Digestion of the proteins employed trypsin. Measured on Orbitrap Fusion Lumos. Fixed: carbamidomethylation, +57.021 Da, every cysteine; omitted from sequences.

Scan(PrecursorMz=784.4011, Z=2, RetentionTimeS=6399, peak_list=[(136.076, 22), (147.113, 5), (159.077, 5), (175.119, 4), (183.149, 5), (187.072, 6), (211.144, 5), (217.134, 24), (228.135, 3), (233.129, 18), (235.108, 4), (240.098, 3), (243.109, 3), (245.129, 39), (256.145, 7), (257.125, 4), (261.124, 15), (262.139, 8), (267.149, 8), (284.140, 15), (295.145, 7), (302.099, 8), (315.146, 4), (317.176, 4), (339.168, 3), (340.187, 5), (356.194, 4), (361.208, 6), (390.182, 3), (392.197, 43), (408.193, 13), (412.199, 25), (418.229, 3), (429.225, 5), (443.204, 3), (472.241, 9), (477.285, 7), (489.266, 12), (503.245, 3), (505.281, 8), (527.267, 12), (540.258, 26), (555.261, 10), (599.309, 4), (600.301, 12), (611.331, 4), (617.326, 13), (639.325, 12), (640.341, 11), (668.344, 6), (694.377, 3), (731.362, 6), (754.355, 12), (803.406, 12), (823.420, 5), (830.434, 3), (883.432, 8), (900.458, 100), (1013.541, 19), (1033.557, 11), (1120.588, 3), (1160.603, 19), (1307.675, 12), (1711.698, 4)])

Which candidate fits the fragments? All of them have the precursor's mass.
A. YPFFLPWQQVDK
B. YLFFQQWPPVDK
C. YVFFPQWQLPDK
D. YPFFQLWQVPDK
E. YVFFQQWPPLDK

YPFFLPWQQVDK, labeled A. Matched b and y ions stand at 14 for A, 3 for B, 2 for C, 8 for D and 2 for E.

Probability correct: 0.99
Assigned peaks: 900.458 y7, 392.197 internal-PFF, 245.129 internal-PF, 540.258 internal-PWQQ, 412.199 internal-PWQ, 217.134 internal-PF-CO, 136.076 Y immonium, 1013.541 y8, 1160.603 y9, 233.129 a2, 261.124 b2, 284.140 internal-PW, 408.193 b3, 617.326 y5, 639.325 internal-PWQQV, 489.266 y4, 754.355 internal-PWQQVD, 527.267 a4, 600.301 y5-NH3, 803.406 y6, 1307.675 y10, 555.261 b4, 472.241 y4-NH3, 262.139 y2, 505.281 internal-PFFL, 267.149 internal-FF-CO, 883.432 y7-NH3, 295.145 internal-FF, 256.145 internal-PW-CO, 361.208 y3, 668.344 b5, 147.113 y1, 183.149 internal-LP-CO, 211.144 internal-LP, 356.194 internal-QQV, 599.309 y5-H2O, 257.125 internal-QQ, 315.146 internal-WQ, 390.182 b3-H2O, 443.204 internal-WQQ, 243.109 b2-H2O, 228.135 internal-QV
Likely co-fragmented peptide: DADFSPIEYLDVGK/2 at m/z 784.88, with 187.072 b2, 302.099 b3, 418.229 y4, 694.377 y6, 823.420 y7, 1033.557 y9, 1120.588 y10